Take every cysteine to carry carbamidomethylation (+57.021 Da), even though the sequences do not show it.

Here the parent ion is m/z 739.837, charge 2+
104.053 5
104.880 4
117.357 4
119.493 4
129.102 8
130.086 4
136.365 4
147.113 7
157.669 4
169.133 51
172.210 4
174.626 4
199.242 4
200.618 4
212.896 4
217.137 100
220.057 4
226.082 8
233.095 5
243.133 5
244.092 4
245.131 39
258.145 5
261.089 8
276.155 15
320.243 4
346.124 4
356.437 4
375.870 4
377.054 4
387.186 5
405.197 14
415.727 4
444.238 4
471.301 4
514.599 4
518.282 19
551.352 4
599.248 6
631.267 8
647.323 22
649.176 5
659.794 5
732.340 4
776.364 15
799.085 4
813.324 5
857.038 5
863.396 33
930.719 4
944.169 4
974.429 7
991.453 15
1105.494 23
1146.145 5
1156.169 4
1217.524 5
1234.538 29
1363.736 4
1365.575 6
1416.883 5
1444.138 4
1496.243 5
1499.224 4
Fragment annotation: 147.113 (y1); 276.155 (y2); 405.197 (y3); 518.282 (y4); 647.323 (y5); 776.364 (y6); 863.396 (y7); 991.453 (y8); 1105.494 (y9); 1234.538 (y10); 1365.575 (y11); 245.131 (b2); 129.102 (y1-18); 130.086 (y1-17); 258.145 (y2-18); 387.186 (y3-18); 974.429 (y8-17); 1217.524 (y10-17); 599.248 (b5-17); 217.137 (a2); 226.082 (int(EN-18)); 233.095 (int(ME-28)); 243.133 (int(EL)); 244.092 (int(EN)); 261.089 (int(ME)); 346.124 (int(SEE)); 104.053 (immonium M)
Peptide call: IMENQSEELEEK
Est. probability: 99%
Mods: none
Elemental formula: C60H99N15O26S
Calculated mass: 1477.6606 Da
Share of listed intensity explained: 67%
Backbone bonds with an ion: 11 of 11
Stretches of unproven order: none

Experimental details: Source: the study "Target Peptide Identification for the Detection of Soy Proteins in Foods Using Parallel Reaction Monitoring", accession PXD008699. The sample material stems from Glycine max. Experimental condition: material: seed (soy ingredient); extract: Tris-HCl urea DTT PVPP buffer, tryptic digest. Proteins were digested with trypsin. Fragmentation: HCD; instrument: Q Exactive.